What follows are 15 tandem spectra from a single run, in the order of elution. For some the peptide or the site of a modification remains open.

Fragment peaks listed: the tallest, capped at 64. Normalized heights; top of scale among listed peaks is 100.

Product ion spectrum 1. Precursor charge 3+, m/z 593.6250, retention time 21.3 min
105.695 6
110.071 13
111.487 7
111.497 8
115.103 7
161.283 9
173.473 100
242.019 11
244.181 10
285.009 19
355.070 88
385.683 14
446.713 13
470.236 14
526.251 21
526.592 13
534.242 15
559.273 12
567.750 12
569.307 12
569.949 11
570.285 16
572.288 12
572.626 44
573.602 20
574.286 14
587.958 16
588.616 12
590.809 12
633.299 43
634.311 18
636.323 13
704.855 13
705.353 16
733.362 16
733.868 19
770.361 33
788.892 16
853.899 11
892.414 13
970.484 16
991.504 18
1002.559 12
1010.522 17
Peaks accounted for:
mz,ion
534.242,y4
633.299,y5 +V
770.361,y6 +H
385.683,y6(2+)
970.484,y8 +TV
636.323,y11(2+) +SLT
704.855,y12(2+) +H
733.362,y13(2+) +G
569.949,y15(3+) +NQ
470.236,y4-64
569.307,y5-64
788.892,y14-17(2+)
892.414,b9-18
446.713,b9-18(2+)
991.504,b10-18
572.288,precursor-64(3+)
587.958,precursor-17(3+)
110.071,immonium H
570.285,y15(3+) 13C
705.353,y12(2+) 13C
733.868,y13(2+) 13C
Proposed peptide: ANQGHSLTTVHVDM(+15.99)PR
Conf.: 90%

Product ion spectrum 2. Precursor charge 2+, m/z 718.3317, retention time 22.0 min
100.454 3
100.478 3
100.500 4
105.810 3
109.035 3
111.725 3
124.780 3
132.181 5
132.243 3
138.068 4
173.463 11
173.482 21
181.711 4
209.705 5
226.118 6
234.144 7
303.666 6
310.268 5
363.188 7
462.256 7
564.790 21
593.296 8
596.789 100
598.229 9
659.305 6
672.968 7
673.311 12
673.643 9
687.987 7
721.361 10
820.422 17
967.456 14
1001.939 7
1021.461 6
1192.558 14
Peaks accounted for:
mz,ion
234.144,y2 +SK
363.188,y3 +E
462.256,y4 +V
593.296,y5 +M
721.361,y6 +Q
820.422,y7 +V
967.456,y8 +M(+15.99)
1192.558,y10 +PQ
596.789,y10(2+)
564.790,y10-64(2+)
598.229,b5-18
226.118,int(PQ)
Proposed peptide: ENPQM(+15.99)VQMVESK
Conf.: 99%

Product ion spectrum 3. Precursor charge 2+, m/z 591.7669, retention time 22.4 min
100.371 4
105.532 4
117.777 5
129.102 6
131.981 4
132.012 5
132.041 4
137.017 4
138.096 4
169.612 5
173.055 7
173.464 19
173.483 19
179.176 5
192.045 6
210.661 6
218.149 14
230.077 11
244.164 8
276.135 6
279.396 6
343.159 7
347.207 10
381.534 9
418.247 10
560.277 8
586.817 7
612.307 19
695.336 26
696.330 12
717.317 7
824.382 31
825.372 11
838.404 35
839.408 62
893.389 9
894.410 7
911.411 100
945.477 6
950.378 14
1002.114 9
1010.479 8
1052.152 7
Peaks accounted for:
mz,ion
695.336,y6
824.382,y7 +E
911.411,y8 +S
1010.479,y9 +V
173.055,b2 +GD
129.102,y1-18
Proposed peptide: GDVSEDFNATK
Conf.: 90%

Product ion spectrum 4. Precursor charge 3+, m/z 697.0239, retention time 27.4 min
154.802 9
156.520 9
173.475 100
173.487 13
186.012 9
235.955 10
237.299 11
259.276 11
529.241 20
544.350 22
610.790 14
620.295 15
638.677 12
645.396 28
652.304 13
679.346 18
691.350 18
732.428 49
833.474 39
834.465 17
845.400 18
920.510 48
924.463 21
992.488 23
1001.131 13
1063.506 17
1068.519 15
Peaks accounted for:
mz,ion
544.350,y5
645.396,y6 +T
732.428,y7 +S
833.474,y8 +T
920.510,y9 +S
529.241,b4
924.463,b9
1068.519,b11 +SG
691.350,precursor-17(3+)
Proposed peptide: VEYHPIGGASGTSTSTGVIQK
Conf.: 90%

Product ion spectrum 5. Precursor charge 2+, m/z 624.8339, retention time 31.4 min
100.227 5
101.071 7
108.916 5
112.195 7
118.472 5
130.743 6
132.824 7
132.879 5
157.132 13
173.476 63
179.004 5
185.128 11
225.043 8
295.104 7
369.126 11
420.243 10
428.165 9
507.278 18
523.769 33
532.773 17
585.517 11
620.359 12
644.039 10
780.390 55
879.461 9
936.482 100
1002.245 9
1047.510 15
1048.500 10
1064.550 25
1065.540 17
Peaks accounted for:
mz,ion
420.243,y4
507.278,y5 +S
620.359,y6 +L
780.390,y7 +C(+57.02)
879.461,y8 +V
936.482,y9 +G
1064.550,y10 +Q
532.773,y10(2+)
185.128,b2 +AL
1047.510,y10-17
523.769,y10-18(2+)
157.132,a2
101.071,immonium Q
Proposed peptide: ALQGVC(+57.02)LSSSVK
Conf.: 99%

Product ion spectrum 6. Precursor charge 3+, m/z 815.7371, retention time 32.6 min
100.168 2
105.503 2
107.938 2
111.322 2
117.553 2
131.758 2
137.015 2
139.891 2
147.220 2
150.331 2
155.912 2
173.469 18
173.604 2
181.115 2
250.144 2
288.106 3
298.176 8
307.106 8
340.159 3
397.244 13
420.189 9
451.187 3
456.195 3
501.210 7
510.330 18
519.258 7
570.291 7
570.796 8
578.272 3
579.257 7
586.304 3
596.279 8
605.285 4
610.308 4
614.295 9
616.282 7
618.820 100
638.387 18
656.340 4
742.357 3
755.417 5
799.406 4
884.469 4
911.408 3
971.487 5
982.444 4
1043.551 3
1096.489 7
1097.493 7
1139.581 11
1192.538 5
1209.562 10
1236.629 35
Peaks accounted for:
mz,ion
656.340,y6
755.417,y7 +V
884.469,y8 +E
971.487,y9 +S
1139.581,y11 +PA
570.291,y11(2+)
1236.629,y12 +P
618.820,y12(2+)
340.159,b4
596.279,b8
911.408,b11 +PAM(+15.99)
982.444,b12 +A
1096.489,b13 +N
1209.562,b14 +I
610.308,y12-17(2+)
451.187,b6-17
578.272,b8-18
579.257,b8-17
1192.538,b14-17
501.210,int(PAM(+15.99)AN)
614.295,int(PAM(+15.99)ANI)
570.796,y11(2+) 13C
1097.493,b13 13C
Proposed peptide: NGPAGAGAPAM(+15.99)ANIPPASEVNQAAPR
Conf.: 90%

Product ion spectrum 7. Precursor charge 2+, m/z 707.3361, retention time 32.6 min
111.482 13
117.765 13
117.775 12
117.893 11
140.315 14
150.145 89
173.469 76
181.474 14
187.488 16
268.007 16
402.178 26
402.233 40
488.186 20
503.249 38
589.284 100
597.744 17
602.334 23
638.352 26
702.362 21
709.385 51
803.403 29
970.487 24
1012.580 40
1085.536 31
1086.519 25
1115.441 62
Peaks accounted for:
mz,ion
638.352,y5
709.385,y6 +A
970.487,y8 +NF
1085.536,y9 +D
Proposed peptide: EAQDNFAIQSYK
Conf.: 90%

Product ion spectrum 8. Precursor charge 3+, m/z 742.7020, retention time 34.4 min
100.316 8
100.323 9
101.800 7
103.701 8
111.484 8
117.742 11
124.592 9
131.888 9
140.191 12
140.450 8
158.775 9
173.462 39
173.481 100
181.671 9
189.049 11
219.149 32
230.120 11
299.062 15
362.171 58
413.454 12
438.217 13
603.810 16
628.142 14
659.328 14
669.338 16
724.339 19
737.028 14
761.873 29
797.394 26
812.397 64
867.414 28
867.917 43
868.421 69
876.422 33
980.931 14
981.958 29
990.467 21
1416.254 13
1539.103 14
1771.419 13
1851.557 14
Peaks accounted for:
mz,ion
797.394,y7
868.421,y8 +A
669.338,y12(2+)
761.873,y14(2+) +GQ
812.397,y15(2+) +T
876.422,y16(2+) +Q
990.467,y18(2+) +DI
362.171,b3 +VFD
867.414,y16-18(2+)
981.958,y18-17(2+)
867.917,b16-18(2+)
219.149,a2
737.028,precursor-17(3+)
Proposed peptide: VFDIQTGQNQQVAAHDDAIR
Conf.: 90%

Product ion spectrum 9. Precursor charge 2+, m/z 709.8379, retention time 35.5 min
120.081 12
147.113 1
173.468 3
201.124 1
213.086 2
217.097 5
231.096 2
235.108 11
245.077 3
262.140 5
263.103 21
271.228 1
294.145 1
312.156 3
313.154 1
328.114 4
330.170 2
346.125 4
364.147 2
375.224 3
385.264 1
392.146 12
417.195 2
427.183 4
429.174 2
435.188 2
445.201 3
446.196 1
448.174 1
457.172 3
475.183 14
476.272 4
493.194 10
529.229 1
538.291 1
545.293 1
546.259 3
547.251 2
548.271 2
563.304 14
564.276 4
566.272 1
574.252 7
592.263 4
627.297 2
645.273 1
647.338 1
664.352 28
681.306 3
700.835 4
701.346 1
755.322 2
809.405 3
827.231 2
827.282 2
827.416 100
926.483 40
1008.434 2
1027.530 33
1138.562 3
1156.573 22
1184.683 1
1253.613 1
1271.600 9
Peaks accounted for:
mz,ion
147.113,y1 +K
262.140,y2 +D
375.224,y3 +I
476.272,y4 +T
563.304,y5 +S
664.352,y6 +T
827.416,y7 +Y
926.483,y8 +V
1027.530,y9 +T
1156.573,y10 +E
1271.600,y11 +D
263.103,b2 +FD
392.146,b3 +E
493.194,b4 +T
592.263,b5 +V
755.322,b6 +Y
545.293,y5-18
809.405,y7-18
1138.562,y10-18
627.297,y11-18(2+)
475.183,b4-18
574.252,b5-18
235.108,a2
364.147,a3
700.835,precursor-18(2+)
201.124,int(TV)
213.086,int(ET-18)
231.096,int(ET)
245.077,int(DE)
328.114,int(DET-18)
346.125,int(DET)
417.195,int(STID)
120.081,immonium F
Proposed peptide: FDETVYTSTIDK
Conf.: 99%

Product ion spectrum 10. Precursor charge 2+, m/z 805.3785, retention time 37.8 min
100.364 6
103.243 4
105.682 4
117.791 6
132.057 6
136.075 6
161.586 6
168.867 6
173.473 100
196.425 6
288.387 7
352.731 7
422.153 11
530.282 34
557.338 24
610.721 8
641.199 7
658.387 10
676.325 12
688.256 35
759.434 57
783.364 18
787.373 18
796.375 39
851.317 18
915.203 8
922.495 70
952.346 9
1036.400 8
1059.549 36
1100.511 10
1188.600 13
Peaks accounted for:
mz,ion
557.338,y5
658.387,y6 +T
759.434,y7 +T
922.495,y8 +Y
1059.549,y9 +H
530.282,y9(2+)
1188.600,y10 +E
676.325,y11(2+) +Y
422.153,b3 +(+42.01)-SEY
688.256,b5 +EH
851.317,b6 +Y
796.375,precursor-18(2+)
136.075,immonium Y
Proposed peptide: (+42.01)-SEYEHYTTPLTAR
Conf.: 99%

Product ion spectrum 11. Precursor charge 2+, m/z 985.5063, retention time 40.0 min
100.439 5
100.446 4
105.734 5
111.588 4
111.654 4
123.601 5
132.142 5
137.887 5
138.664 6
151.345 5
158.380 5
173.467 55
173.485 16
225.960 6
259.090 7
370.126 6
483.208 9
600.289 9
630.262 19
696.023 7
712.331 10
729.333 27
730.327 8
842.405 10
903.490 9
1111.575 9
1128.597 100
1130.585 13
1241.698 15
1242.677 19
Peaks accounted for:
mz,ion
903.490,y9
1128.597,y11 +PQ
1241.698,y12 +L
630.262,b5
729.333,b6 +V
842.405,b7 +L
1111.575,y11-17
483.208,b4-18
259.090,int(EE)
Proposed peptide: ELEEEVLPQSGNLNTVAK
Conf.: 60%

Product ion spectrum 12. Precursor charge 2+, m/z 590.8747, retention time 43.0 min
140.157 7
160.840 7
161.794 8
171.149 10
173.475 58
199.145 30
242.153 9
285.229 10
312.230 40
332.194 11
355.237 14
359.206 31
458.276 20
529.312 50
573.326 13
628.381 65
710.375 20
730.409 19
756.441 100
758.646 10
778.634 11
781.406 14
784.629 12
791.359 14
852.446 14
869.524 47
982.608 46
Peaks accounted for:
mz,ion
359.206,y3 +PSR
458.276,y4 +V
529.312,y5 +A
628.381,y6 +V
756.441,y7 +Q
869.524,y8 +I
982.608,y9 +L
199.145,b2 +VV
312.230,b3 +L
171.149,a2
242.153,int(IQ)
355.237,int(LIQ)
Proposed peptide: VVLIQVAVPSR
Conf.: 99%

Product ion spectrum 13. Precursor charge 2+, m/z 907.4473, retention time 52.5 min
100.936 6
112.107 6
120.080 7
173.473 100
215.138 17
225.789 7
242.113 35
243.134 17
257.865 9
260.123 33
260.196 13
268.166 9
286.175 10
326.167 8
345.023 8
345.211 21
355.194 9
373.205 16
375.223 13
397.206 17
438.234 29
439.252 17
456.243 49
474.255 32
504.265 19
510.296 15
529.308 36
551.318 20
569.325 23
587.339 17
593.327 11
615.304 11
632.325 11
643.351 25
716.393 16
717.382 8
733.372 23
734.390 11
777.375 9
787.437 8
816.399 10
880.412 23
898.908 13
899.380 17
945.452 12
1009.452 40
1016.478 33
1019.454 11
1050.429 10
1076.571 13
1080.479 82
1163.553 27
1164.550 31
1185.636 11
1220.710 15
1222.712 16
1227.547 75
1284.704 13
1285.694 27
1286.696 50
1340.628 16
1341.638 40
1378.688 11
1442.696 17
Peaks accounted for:
mz,ion
260.196,y2 +LK
375.223,y3 +D
504.265,y4 +E
632.325,y5 +Q
733.372,y6 +T
880.412,y7 +M(+15.99)
1009.452,y8 +E
1080.479,y9 +A
1227.547,y10 +F
1340.628,y11 +L
260.123,b3 +STA
373.205,b4 +I
474.255,b5 +T
587.339,b6 +L
615.304,y5-17
945.452,y8-64
1163.553,y10-64
242.113,b3-18
355.194,b4-18
456.243,b5-18
569.325,b6-18
716.393,b7-18
787.437,b8-18
1164.550,b11-18
345.211,a4
215.138,int(IT)
268.166,int(TAI-18)
286.175,int(TAI)
120.080,immonium F
Proposed peptide: STAITLFAEM(+15.99)TQEDLK
Conf.: 99%

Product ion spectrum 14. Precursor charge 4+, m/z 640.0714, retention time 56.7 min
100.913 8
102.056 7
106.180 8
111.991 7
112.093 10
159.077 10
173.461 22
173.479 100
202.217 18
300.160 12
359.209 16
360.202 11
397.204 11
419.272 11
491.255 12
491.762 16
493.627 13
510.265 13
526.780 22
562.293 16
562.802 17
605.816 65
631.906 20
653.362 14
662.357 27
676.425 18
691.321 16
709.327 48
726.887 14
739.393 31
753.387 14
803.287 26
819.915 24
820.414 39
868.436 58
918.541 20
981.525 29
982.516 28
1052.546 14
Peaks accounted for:
mz,ion
359.209,y3 +SPR
739.393,y7
868.436,y8 +E
981.525,y9 +I
491.255,y9(2+)
1052.546,y10 +A
526.780,y10(2+)
562.293,y11(2+) +A
605.816,y12(2+) +S
662.357,y13(2+) +L
726.887,y14(2+) +E
819.915,y16(2+) +GE
709.327,b6
653.362,y13-18(2+)
691.321,b6-18
159.077,int(SA)
300.160,int(LGE)
102.056,immonium E
820.414,y16(2+) 13C
Proposed peptide: IFM(+15.99)TAEPLGEELSAAIESGHVSPR
Conf.: 90%

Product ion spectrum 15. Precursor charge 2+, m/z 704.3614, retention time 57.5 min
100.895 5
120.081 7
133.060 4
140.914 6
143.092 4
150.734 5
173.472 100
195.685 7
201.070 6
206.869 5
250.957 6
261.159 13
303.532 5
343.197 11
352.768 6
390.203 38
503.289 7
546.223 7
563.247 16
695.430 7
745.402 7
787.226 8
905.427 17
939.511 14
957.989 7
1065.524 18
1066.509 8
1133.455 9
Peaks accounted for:
mz,ion
133.060,y1 +N
343.197,y3 +PL
905.427,y8
261.159,b2 +IF
390.203,b3 +E
503.289,b4 +I
1065.524,b9
563.247,int(PTSYN)
120.081,immonium F
Proposed peptide: IFEIPTSYNPLN
Conf.: 90%

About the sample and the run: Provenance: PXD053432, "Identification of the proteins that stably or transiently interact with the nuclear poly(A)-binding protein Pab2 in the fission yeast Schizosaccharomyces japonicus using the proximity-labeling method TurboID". The sample under study is from Schizosaccharomyces japonicus. Cells lysed in RIPA buffer; biotinylated proteins captured on streptavidin beads, trypsin-digested, desalted on SOLAµ plates; label-free nanoLC-MS/MS (Easy-nLC 1200, 60-min C18 gradient) on Orbitrap Fusion; MaxQuant search. Sample details: material: vegetative cells; genotype: Pab2-TurboID fusion; treatment: bait: Pab2-TurboID proximity labeling; extract: streptavidin enrichment of biotinylated proteins. Digested with trypsin. Spectra from Orbitrap Fusion, fragmentation method HCD.